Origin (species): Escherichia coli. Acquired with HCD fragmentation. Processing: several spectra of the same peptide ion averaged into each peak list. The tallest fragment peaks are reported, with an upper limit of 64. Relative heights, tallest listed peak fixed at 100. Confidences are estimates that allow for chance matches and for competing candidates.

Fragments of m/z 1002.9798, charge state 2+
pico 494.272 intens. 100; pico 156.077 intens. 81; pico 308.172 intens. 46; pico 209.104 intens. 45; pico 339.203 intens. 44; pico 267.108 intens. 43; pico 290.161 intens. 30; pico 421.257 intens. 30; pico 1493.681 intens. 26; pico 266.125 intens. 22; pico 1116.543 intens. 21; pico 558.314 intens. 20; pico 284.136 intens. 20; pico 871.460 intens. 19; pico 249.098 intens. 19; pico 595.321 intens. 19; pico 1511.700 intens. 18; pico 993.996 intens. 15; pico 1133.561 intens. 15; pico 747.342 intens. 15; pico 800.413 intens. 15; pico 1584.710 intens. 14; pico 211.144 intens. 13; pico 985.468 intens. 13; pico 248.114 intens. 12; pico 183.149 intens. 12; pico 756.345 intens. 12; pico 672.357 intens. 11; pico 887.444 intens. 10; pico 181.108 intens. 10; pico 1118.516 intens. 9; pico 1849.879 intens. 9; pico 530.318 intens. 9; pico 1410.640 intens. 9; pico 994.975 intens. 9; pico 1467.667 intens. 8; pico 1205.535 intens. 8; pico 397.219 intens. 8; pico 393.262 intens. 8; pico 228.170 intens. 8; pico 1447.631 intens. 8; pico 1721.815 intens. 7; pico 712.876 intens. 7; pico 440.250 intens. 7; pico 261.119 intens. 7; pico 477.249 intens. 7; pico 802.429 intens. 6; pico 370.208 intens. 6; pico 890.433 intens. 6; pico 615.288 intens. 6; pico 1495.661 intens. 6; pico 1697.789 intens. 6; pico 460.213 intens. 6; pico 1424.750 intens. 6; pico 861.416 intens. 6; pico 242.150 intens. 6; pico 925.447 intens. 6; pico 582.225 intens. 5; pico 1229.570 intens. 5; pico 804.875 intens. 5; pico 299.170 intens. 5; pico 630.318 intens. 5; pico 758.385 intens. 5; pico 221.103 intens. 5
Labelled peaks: y1 +H = 156.077 | y2 +Q = 284.136 | y3 +L = 397.219 | y4 +P = 494.272 | y5 +T = 595.321 | y6 +Y = 758.385 | y10 = 1118.516 | y11 +S = 1205.535 | y13 +NQ = 1447.631 | y14 +H = 1584.710 | y15 +I = 1697.789 | b2 +HA = 209.104 | b3 +V = 308.172 | b4 +I = 421.257 | b5 +H = 558.314 | b6 +N = 672.357 | b7 +Q = 800.413 | b8 +S = 887.444 | b13 = 1410.640 | b14 +T = 1511.700 | b14 2+ = 756.345 | b15 2+ +P = 804.875 | b16 +L = 1721.815 | b16 2+ = 861.416 | b17 +Q = 1849.879 | b17 2+ = 925.447 | y2-H2O = 266.125 | y2-NH3 = 267.108 | y4-NH3 = 477.249 | b3-H2O = 290.161 | b12-H2O = 1229.570 | b12-H2O 2+ = 615.288 | b14-H2O = 1493.681 | b14-H2O 2+ = 747.342 | a2 = 181.108 | a4 = 393.262 | a5 = 530.318 | PL-CO internal = 183.149 | PL internal = 211.144 | LQ internal = 242.150 | PLQ internal = 339.203 | TPLQ internal = 440.250
Likeliest peptide: HAVIHNQSN(deam)GSTYTPLQH (0.99)
Modified residues: deamidation on N9
Theoretical neutral mass: 2003.9450 Da
Intensity explained: 79%
Backbone bonds with an ion: 13 of 17
Protein: 2-oxoglutarate dehydrogenase E1 component (sucA, P0AFG3)
Location: 627-644
Taxon: Escherichia coli
Order not shown by the fragments: H1-A2, N9-T12